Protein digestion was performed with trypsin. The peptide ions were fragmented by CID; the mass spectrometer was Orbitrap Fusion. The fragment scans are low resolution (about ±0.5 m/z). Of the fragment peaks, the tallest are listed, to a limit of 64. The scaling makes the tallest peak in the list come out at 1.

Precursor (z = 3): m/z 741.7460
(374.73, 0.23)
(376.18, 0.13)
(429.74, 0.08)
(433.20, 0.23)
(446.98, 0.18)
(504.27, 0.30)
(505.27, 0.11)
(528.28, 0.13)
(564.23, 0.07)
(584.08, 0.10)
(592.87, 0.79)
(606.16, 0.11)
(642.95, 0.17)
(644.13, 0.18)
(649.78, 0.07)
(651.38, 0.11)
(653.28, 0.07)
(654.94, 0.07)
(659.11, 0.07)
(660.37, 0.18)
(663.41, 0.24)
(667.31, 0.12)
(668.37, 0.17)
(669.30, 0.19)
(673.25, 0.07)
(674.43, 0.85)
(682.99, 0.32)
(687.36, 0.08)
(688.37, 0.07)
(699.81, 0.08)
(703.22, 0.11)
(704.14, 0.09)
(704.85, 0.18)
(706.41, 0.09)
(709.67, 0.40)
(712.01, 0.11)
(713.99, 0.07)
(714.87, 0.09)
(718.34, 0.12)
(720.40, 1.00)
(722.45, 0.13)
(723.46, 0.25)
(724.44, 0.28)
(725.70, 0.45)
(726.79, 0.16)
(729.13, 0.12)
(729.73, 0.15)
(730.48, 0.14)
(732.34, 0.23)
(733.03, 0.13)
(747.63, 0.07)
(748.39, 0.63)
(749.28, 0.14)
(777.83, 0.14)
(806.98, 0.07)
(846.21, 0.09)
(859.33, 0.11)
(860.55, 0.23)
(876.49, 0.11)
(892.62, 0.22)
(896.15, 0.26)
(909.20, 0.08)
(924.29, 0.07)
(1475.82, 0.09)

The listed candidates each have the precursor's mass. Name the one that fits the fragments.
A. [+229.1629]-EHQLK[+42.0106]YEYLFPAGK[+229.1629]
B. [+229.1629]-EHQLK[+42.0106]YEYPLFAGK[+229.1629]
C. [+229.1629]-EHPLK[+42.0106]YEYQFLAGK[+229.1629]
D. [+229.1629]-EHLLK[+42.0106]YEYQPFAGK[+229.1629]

D. Matched b and y ions by option: 10 for A, 9 for B, 14 for C and 17 for D.

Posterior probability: 99%
Assigned peaks: 376.18 -> y1; 433.20 -> y2; 504.27 -> y3; 651.38 -> y4; 748.39 -> y5; 374.73 -> y5^2+; 876.49 -> y6; 722.45 -> b4; 892.62 -> b5; 446.98 -> b5^2+; 528.28 -> b6^2+; 592.87 -> b7^2+; 674.43 -> b8^2+; 1475.82 -> b9; 860.55 -> b11^2+; 896.15 -> b12^2+; 777.83 -> b10-18^2+; 505.27 -> y3 isotope; 749.28 -> y5 isotope